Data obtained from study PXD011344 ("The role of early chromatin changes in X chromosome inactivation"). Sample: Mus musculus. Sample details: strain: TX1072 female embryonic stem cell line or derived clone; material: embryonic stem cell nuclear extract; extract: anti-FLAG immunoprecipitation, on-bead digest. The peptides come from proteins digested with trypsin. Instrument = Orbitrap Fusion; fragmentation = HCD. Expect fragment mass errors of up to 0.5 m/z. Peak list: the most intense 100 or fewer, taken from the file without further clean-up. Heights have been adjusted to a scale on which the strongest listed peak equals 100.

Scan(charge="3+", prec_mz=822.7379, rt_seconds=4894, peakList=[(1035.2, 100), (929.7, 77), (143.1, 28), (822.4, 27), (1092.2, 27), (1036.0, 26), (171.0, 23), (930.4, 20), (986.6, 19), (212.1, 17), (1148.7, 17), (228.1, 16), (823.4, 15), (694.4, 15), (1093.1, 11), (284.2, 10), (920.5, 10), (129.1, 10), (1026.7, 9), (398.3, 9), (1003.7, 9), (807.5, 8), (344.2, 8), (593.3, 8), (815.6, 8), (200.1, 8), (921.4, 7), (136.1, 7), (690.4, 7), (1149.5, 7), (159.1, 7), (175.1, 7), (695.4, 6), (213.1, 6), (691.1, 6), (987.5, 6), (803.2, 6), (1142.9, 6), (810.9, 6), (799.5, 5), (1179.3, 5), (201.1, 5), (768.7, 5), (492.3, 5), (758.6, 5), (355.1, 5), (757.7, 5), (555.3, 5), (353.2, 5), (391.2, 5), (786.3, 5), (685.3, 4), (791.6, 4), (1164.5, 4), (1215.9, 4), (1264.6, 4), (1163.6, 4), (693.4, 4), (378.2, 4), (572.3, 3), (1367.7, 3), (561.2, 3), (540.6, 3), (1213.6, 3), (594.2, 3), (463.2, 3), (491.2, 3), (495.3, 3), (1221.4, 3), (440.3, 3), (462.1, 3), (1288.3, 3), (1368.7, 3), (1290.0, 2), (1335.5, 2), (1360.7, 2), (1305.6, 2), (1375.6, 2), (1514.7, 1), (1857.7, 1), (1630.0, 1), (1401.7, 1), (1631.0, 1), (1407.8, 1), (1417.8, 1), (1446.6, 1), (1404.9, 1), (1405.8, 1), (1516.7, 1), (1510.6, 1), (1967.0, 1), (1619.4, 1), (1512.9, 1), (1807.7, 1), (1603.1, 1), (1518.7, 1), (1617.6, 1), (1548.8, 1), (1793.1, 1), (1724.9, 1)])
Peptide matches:
  AVLNPNPMDFCTKDLLTTTSER [99%]
Mods: none | Molecular formula: C105H172N28O36S2 | Mass error: -0.5 ppm | Share of listed intensity explained: 52% | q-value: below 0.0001 | From protein: Probable helicase senataxin (Setx, A2AKX3) | Species: Mus musculus | Neutral mass: 2465.192 Da
Ions assigned: [(143.1, "a_2"), (171.0, "b_2"), (175.1, "y_1"), (284.2, "b_3"), (391.2, "y_3"), (398.3, "b_4"), (492.3, "y_4"), (495.3, "b_5"), (593.3, "y_5"), (594.2, "y_5 13C"), (694.4, "y_6"), (695.4, "y_6 13C"), (807.5, "y_7"), (815.6, "y_14^2+"), (920.5, "y_8"), (929.7, "y_16^2+"), (986.6, "y_17^2+"), (1035.2, "y_18^2+"), (1092.2, "y_19^2+"), (1148.7, "y_20^2+"), (1163.6, "y_10"), (1264.6, "y_11"), (1367.7, "y_12"), (1368.7, "y_12 13C"), (1514.7, "y_13")]